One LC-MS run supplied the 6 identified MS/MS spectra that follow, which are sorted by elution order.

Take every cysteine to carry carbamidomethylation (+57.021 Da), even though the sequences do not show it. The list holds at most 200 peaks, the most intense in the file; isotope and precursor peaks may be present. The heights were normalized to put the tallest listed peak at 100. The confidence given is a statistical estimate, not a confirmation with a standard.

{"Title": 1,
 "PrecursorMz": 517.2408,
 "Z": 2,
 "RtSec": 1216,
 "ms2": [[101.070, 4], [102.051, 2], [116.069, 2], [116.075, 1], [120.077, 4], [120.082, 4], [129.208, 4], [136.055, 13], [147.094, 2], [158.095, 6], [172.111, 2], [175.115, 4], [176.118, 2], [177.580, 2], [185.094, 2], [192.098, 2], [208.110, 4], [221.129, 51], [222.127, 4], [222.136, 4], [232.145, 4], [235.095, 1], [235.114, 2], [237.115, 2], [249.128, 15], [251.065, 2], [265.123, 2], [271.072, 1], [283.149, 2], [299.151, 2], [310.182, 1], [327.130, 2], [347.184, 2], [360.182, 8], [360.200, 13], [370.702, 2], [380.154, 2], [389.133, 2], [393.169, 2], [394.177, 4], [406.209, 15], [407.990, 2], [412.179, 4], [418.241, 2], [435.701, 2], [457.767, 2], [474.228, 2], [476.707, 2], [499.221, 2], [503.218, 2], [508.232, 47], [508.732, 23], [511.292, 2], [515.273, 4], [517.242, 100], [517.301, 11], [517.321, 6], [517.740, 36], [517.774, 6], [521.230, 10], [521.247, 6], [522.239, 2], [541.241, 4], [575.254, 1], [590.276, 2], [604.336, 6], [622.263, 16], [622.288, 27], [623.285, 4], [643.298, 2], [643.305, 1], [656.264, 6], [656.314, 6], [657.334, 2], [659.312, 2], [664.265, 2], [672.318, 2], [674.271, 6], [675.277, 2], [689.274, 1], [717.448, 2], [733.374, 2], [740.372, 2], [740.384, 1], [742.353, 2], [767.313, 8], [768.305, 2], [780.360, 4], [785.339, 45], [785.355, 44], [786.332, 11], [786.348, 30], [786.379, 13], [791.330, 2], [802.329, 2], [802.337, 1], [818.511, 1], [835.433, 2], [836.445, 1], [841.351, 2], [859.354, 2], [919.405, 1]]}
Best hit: TFYTDSSGR (fairly confident)
Fragment assignments:
y1 175.115
y2 232.145
y4 406.209
y5 521.230
y6 622.288
y7 785.339
y7^2+ 393.169
b2 249.128
b3 412.179
b7 802.329
b8 859.354
y1-NH3 158.095
y5-H2O 503.218
y7-H2O 767.313
y7-NH3 768.305
b3-H2O 394.177
b8-H2O 841.351
a2 221.129
precursor-H2O^2+ 508.232
precursor^2+ 517.242
internal YT 265.123
F immonium 120.082
a2 iso1 222.136
precursor-H2O^2+ iso1 508.732
precursor^2+ iso1 517.740
y5 iso1 522.239
y6 iso1 623.285
y7 iso1 786.332
y7 iso1 786.348

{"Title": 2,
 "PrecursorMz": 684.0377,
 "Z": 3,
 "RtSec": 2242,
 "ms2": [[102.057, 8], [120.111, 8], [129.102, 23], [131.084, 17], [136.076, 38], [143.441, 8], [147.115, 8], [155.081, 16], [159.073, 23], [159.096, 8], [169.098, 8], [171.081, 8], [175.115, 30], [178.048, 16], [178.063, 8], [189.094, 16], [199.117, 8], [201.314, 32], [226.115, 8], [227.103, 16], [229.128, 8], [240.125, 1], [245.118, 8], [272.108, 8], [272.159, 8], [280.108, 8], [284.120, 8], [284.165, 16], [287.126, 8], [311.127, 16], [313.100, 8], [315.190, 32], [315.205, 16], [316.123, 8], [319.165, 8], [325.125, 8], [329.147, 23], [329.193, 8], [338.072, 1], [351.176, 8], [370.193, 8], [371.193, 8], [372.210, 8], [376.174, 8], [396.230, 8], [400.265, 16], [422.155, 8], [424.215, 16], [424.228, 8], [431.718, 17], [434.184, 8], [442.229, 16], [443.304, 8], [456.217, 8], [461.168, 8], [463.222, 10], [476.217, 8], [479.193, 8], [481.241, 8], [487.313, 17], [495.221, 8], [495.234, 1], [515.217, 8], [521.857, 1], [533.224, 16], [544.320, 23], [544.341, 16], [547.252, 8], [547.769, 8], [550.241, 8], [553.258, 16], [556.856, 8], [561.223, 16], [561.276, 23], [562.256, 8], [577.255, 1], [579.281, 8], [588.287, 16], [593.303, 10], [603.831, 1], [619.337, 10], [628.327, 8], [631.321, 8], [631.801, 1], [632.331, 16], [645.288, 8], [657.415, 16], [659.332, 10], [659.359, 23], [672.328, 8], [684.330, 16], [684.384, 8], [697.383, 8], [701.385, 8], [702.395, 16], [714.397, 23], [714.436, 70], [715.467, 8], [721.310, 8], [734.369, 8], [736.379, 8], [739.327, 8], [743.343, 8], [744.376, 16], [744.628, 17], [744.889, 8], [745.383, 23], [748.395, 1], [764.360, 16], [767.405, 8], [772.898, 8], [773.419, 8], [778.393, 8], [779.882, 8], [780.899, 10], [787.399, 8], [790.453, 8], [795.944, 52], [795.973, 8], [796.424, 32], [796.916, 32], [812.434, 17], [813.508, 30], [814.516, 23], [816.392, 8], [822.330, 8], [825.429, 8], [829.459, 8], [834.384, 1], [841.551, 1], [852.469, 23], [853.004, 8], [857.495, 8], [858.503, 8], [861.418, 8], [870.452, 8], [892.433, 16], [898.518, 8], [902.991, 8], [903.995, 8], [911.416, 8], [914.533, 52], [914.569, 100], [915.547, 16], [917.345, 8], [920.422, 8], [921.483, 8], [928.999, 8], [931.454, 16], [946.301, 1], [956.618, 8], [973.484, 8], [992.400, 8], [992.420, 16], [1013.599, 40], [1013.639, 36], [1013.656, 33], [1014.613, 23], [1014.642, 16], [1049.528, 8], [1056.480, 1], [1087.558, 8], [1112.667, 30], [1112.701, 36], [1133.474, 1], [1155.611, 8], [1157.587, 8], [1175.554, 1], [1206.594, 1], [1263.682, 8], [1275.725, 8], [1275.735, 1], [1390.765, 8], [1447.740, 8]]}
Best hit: SASTLGSGNYVVTVGLGSPKR (confident)
Fragment assignments:
y1 175.115
y3 400.265
y4 487.313
y5 544.320
y6 657.415
y6^2+ 329.193
y7 714.436
y8 813.508
y9 914.533
y10 1013.599
y11 1112.667
y11^2+ 556.856
y12 1275.735
y15^2+ 767.405
y16^2+ 795.944
y17^2+ 852.469
y18^2+ 902.991
b2 159.073
y7-NH3 697.383
y16-NH3^2+ 787.399
y20-NH3^2+ 973.484
b4-H2O 329.147
b5-H2O 442.229
b10-H2O 920.422
a2 131.084
internal TLG 272.159
internal GSGN 316.123
Y immonium 136.076
y8 iso1 814.516
y9 iso1 915.547
y10 iso1 1014.613

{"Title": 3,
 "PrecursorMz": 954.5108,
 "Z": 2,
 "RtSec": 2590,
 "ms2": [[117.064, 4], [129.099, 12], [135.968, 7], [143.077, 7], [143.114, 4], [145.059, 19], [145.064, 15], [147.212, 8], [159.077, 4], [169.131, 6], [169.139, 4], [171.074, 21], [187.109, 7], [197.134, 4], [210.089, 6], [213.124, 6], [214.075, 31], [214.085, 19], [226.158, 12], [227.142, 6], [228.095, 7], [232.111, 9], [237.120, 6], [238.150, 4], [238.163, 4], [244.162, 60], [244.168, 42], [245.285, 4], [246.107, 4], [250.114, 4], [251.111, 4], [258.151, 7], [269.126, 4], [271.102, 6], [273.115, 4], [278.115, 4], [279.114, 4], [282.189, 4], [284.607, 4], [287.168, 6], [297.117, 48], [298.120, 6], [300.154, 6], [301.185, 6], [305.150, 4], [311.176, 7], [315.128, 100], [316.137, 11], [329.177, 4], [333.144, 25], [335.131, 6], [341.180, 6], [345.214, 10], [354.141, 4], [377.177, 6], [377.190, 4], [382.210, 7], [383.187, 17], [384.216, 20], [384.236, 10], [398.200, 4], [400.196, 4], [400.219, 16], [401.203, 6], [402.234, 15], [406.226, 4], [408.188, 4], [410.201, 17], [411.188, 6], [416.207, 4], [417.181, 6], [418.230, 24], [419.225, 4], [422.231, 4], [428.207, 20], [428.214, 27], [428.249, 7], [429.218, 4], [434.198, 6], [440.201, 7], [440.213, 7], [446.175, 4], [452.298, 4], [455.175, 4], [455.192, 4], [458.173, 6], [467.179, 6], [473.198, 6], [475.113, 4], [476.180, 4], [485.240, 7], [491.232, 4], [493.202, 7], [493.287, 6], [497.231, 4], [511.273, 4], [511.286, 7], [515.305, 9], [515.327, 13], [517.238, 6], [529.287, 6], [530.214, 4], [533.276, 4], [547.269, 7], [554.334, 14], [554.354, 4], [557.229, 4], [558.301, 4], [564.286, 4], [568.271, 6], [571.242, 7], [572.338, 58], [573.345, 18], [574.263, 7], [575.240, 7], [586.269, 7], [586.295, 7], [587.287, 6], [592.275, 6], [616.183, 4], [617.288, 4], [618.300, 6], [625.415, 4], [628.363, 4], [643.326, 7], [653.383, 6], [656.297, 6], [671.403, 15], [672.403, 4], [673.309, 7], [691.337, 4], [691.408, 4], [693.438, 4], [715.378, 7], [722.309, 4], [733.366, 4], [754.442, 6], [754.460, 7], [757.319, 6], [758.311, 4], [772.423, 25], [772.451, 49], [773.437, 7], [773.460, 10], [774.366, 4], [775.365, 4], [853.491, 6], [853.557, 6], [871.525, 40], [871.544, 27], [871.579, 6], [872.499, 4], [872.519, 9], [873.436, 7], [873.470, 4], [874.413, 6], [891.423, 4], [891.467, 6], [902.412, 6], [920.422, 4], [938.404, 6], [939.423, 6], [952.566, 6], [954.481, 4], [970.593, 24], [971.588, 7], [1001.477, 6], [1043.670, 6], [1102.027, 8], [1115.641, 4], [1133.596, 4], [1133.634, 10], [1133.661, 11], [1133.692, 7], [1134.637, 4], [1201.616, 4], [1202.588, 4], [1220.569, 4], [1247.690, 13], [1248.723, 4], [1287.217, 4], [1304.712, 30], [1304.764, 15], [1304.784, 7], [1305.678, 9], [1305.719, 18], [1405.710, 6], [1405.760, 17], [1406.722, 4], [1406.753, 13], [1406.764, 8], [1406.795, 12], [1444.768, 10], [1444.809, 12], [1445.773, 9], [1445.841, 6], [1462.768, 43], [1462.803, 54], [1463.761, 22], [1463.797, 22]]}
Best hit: SGSTIGTGNYVVTVGLGTPK (confident)
Fragment assignments:
y2 244.168
y3 345.214
y4 402.234
y5 515.327
y6 572.338
y7 671.403
y8 772.451
y9 871.525
y10 970.593
y11 1133.661
y12 1247.690
y13 1304.712
y14 1405.760
y15 1462.803
b2 145.059
b4 333.144
b9 775.365
b10 938.404
y1-H2O 129.099
y2-H2O 226.158
y2-NH3 227.142
y4-H2O 384.216
y6-H2O 554.334
y7-H2O 653.383
y8-H2O 754.460
y9-H2O 853.491
y10-H2O 952.566
y11-H2O 1115.641
y15-H2O 1444.768
y18-H2O^2+ 873.470
b3-H2O 214.085
b4-H2O 315.128
b5-H2O 428.214
b6-H2O 485.240
b7-H2O 586.295
b8-H2O 643.326
b9-NH3 758.311
b10-H2O 920.422
b13-NH3 1220.569
a2 117.064
a4 305.150
internal GT 159.077
internal GST-H2O 228.095
internal GST 246.107
internal NY-CO 250.114
internal TGN 273.115
internal NY 278.115
internal IGTG 329.177
internal GNY 335.131
internal NYV 377.177
internal GNYV 434.198
b4-H2O iso1 316.137
b5-H2O iso1 429.218
y6 iso1 573.345
y7 iso1 672.403
y8 iso1 773.460
y10 iso1 971.588
y14 iso1 1406.753
y14 iso1 1406.764
y15-H2O iso1 1445.773
y15 iso1 1463.797

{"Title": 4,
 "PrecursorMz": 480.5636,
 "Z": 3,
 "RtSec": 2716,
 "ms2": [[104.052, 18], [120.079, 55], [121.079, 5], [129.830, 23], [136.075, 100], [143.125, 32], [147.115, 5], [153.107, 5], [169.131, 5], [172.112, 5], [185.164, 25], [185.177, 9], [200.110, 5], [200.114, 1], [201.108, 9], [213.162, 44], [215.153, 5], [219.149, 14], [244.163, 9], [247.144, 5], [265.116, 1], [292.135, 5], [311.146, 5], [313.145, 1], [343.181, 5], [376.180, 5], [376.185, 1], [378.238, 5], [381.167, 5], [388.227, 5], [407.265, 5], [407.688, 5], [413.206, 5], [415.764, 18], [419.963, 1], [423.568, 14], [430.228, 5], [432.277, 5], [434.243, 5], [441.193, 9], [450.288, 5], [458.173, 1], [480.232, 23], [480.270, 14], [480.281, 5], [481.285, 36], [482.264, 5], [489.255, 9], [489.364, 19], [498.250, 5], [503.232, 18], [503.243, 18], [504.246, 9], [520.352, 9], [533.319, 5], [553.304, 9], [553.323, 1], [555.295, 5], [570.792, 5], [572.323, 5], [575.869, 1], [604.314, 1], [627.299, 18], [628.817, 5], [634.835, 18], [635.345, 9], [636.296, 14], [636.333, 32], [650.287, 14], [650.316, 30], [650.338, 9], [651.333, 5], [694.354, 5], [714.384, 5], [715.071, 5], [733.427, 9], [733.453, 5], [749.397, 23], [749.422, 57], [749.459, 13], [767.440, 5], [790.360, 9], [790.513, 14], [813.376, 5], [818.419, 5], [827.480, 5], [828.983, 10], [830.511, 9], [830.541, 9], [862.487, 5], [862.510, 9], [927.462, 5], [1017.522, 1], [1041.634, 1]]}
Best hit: HWGVFYFDGSPK (confident)
Fragment assignments:
y1 147.115
y2 244.163
y4 388.227
y5 503.243
y6 650.316
y7 813.376
b3 381.167
b5 627.299
b6 790.360
internal WGV 343.181
F immonium 120.079
Y immonium 136.075
y5 iso1 504.246

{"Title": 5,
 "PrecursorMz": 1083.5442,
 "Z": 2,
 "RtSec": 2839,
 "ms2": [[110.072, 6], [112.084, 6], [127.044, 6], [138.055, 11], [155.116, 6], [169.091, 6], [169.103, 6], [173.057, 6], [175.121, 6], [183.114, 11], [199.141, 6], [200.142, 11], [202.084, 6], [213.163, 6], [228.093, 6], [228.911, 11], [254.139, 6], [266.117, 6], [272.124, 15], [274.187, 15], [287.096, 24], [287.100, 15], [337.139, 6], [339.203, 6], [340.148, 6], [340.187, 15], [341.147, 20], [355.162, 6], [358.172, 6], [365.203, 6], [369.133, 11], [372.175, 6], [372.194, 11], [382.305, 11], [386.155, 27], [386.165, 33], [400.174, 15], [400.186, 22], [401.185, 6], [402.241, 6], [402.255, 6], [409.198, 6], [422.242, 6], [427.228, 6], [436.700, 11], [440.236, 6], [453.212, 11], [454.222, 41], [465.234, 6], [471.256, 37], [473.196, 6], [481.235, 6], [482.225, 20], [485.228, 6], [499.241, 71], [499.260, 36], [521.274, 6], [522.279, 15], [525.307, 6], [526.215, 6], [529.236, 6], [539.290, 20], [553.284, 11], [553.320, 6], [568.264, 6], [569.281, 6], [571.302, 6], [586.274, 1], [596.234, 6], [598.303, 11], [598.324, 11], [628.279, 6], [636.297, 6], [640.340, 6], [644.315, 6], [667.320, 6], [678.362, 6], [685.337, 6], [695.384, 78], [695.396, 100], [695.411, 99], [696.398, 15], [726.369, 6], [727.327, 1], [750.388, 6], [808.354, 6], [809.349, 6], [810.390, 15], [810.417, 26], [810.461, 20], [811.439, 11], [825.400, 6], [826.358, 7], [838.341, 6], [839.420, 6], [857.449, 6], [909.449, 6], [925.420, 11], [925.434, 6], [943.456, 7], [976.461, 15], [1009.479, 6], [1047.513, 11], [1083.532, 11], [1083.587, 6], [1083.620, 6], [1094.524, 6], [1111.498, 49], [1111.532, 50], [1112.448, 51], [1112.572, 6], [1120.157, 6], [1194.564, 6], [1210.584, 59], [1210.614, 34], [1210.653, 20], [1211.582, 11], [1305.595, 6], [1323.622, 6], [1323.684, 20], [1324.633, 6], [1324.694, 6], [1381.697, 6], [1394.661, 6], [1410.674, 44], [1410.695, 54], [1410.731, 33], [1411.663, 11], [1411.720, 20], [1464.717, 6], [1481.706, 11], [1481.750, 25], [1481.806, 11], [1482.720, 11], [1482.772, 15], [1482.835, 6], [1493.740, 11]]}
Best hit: VGDNIVSASLVWDDGVHQVR (fairly confident)
Fragment assignments:
y1 175.121
y2 274.187
y3 402.241
y4 539.290
y6 695.396
y7 810.417
y8 925.420
y9 1111.532
y10 1210.584
y11 1323.684
y12 1410.695
y13 1481.750
b3 272.124
b4 386.165
b5 499.260
b6 598.324
b7 685.337
y4-NH3 522.279
y6-NH3 678.362
y9-NH3 1094.524
y13-NH3 1464.717
b4-NH3 369.133
b5-H2O 481.235
b5-NH3 482.225
b7-H2O 667.320
b9-H2O 825.400
a4 358.172
a5 471.256
internal GDN 287.100
internal GDNI 400.186
internal VWD 401.185
H immonium 110.072
R-NH3 immonium 112.084
y6 iso1 696.398
y10 iso1 1211.582
y11 iso1 1324.694
y12 iso1 1411.720
y13 iso1 1482.772

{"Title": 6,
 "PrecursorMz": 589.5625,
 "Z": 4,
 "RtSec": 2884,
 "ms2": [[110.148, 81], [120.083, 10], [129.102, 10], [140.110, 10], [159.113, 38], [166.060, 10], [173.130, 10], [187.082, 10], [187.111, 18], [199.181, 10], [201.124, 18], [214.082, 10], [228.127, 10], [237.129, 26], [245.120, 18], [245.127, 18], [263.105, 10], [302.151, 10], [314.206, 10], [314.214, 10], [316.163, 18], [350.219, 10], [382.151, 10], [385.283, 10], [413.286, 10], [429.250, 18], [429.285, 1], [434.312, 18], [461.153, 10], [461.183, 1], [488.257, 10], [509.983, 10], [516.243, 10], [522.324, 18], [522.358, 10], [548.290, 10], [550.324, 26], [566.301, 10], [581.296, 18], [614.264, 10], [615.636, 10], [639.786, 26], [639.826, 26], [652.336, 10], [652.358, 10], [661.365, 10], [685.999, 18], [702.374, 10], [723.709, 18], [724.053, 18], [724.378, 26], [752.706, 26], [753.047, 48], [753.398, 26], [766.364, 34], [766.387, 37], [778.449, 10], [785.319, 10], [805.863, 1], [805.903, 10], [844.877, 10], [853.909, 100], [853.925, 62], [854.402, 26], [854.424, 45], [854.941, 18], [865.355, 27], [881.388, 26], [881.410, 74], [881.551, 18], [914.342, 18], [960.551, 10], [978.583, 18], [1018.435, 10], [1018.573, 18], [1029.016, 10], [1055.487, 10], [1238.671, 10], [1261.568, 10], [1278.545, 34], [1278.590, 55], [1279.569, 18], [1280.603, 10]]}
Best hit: VSLIVHPFALPYHDNAFATSR (confident)
Fragment assignments:
y5 581.296
y6 652.336
y7 766.387
y8 881.410
y9 1018.435
y11 1278.590
y11^2+ 639.786
y13^3+ 488.257
y15^2+ 853.925
y18^3+ 685.999
y19^3+ 723.709
y20^3+ 752.706
b2 187.111
b4 413.286
y2-NH3 245.127
y11-NH3 1261.568
y15-H2O^2+ 844.877
a2 159.113
a4 385.283
internal SLI 314.206
internal PFA 316.163
internal IVH 350.219
internal PFAL 429.250
F immonium 120.083
y19^3+ iso1 724.053
y19^3+ iso2 724.378
y20^3+ iso1 753.047
y15^2+ iso1 854.424

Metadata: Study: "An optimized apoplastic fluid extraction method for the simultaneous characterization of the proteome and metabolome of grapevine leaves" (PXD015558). organism=Vitis vinifera. The peptides come from proteins digested with trypsin. The instrument used was TripleTOF 6600.